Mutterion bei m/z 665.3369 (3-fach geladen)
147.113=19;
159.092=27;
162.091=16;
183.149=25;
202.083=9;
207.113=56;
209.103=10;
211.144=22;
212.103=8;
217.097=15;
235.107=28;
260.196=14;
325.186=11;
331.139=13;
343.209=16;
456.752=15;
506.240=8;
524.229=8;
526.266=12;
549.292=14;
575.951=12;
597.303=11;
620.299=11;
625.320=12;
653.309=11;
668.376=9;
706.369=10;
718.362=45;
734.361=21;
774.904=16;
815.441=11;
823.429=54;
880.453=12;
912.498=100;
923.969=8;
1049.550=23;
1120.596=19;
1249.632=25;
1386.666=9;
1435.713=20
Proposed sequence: FSNPLWEAHPFFNFIK, 99%
PTMs: none; Calculated mass: 1992.9887 Da; Error: +0.1 ppm; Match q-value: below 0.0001; Protein's organism: Paracoccus denitrificans; Order not shown by the fragments: F12-F14
Interpreted peaks:
mz,ion
147.11,y1
159.09,imm(W)
183.15,internal PL-CO
202.08,internal SN
207.11,a2
209.10,internal AH
211.14,internal PL
212.10,internal NP
217.10,b2-H2O
235.11,b2
260.20,y2
325.19,internal NPL
331.14,b3-H2O
456.75,y7++
506.24,internal PFFN
526.27,internal PLWE
549.29,y13+++
597.30,internal PLWEA
625.32,y10++
653.31,internal PFFNF
668.38,y5
718.36,y11++
734.36,internal PLWEAH
774.90,y12++
815.44,y6
823.43,y13++
880.45,y14++
912.50,y7
923.97,y15++
1049.55,y8
1120.60,y9
1249.63,y10
1435.71,y11

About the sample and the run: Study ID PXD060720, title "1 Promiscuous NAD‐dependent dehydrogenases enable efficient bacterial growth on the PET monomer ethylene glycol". Species sampled: Paracoccus denitrificans SD1. Sample conditions: material: cells. Protein cleavage by trypsin. Instrument = Orbitrap Exploris 480; fragmentation = HCD.